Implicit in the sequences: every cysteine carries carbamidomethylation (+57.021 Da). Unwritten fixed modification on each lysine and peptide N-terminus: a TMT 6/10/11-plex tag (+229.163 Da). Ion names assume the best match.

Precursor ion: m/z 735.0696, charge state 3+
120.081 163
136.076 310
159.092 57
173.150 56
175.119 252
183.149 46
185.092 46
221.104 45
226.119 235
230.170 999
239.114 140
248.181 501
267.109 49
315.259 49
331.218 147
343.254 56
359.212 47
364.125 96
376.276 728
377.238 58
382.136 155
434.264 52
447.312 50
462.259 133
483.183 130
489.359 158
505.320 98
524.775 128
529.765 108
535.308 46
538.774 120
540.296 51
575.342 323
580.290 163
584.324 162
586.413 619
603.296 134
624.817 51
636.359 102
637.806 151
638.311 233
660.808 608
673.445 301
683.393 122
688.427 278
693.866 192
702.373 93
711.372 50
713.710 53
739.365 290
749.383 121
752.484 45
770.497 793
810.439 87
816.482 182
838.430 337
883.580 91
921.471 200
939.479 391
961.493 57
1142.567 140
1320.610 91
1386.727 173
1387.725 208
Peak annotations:
376.28,y1 +K
489.36,y2 +L
586.41,y3 +P
673.45,y4 +S
770.50,y5 +P
883.58,y6 +L
377.24,b1 +F
638.31,b3 +TC
739.37,b4 +T
838.43,b5 +V
939.48,b6 +T
538.77,b7 2+ +H
603.30,b8 2+ +T(+27.99)
1320.61,b9 +D
660.81,b9 2+
752.48,y5-H2O
921.47,b6-H2O
529.77,b7-H2O 2+
711.37,a4
810.44,a5
185.09,PS internal
221.10,TH-H2O internal
239.11,TH internal
267.11,HT(+27.99) internal
364.13,HT(+27.99)D-H2O internal
382.14,HT(+27.99)D internal
483.18,THT(+27.99)D internal
120.08,immonium F
230.17,whole tag
Matches:
- FTCTVTHT(+27.99)DLPSPLK	0.90
Modified residues: formylation on T8
Molecular formula: C93[13C]8H161N21[15N]2O29S
Monoisotopic mass: 2202.1760 Da
Cleavages seen: 13 of 14

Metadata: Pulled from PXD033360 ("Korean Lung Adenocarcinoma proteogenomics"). The biological source of the sample is Homo sapiens. Sample details: material: lung tissue; clinical group: never-smoker lung adenocarcinoma without EGFR or ALK alteration; extract: tryptic peptides, high-pH reversed-phase fraction, global proteome; fraction: 10. Protease used: trypsin. Fragment spectra were generated by HCD and measured on Q Exactive.